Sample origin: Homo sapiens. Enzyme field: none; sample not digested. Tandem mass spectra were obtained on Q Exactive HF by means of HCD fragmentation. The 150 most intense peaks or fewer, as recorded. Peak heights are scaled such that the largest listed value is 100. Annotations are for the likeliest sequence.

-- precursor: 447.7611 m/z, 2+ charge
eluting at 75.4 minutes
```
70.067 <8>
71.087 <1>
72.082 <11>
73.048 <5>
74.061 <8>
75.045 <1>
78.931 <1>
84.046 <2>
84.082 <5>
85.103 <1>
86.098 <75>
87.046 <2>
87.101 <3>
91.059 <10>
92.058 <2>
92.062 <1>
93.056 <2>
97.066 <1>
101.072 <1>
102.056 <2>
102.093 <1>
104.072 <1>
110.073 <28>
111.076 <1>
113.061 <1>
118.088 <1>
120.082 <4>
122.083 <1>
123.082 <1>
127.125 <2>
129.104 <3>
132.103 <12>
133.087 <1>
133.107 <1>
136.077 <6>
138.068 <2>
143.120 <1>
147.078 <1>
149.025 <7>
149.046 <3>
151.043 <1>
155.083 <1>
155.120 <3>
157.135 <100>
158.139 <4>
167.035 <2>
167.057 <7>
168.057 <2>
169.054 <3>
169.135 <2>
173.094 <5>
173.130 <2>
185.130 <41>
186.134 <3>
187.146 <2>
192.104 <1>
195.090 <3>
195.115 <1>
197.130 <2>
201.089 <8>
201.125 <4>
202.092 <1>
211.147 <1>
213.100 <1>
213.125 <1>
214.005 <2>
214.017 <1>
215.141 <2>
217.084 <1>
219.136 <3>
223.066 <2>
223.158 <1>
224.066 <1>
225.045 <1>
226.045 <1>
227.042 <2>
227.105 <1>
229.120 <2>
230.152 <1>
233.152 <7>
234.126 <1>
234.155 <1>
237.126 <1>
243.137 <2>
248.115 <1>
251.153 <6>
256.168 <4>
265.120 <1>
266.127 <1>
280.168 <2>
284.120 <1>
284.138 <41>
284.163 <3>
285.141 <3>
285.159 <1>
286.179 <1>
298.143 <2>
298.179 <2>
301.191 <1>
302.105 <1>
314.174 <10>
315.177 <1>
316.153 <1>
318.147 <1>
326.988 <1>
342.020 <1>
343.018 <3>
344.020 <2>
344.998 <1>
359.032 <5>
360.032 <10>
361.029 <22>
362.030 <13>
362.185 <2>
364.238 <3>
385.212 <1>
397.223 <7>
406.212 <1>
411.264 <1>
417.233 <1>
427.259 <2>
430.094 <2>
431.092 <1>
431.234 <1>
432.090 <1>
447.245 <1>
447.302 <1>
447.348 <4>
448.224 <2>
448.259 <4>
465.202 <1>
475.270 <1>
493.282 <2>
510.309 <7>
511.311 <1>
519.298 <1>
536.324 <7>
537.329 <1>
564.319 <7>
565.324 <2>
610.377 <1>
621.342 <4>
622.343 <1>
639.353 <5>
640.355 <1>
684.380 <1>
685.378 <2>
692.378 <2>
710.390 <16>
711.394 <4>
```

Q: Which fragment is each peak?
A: 147.08 y2; 284.14 y3; 397.22 y4; 510.31 y5; 639.35 y6; 710.39 y7; 185.13 b2; 256.17 b3; 385.21 b4; 266.13 y3-H2O; 621.34 y6-H2O; 692.38 y7-H2O; 157.14 a2; 173.09 internal AE-CO; 195.09 internal HG; 201.09 internal AE; 215.14 internal EL-CO; 223.16 internal LH-CO; 243.14 internal EL; 251.15 internal LH; 314.17 internal LAE; 364.24 internal LLH; 427.26 internal LAEL; 493.28 internal ELLH; 84.05 imm E-H2O; 86.10 imm L/I; 102.06 imm E; 110.07 imm H; 87.10 imm L/I isotope; 111.08 imm H isotope; 158.14 a2 isotope; 186.13 b2 isotope; 202.09 internal AE isotope; 285.14 y3 isotope; 315.18 internal LAE isotope; 511.31 y5 isotope; 622.34 y6-H2O isotope; 640.36 y6 isotope; 711.39 y7 isotope

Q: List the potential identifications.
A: ALAELLHGA (very strong, 99%)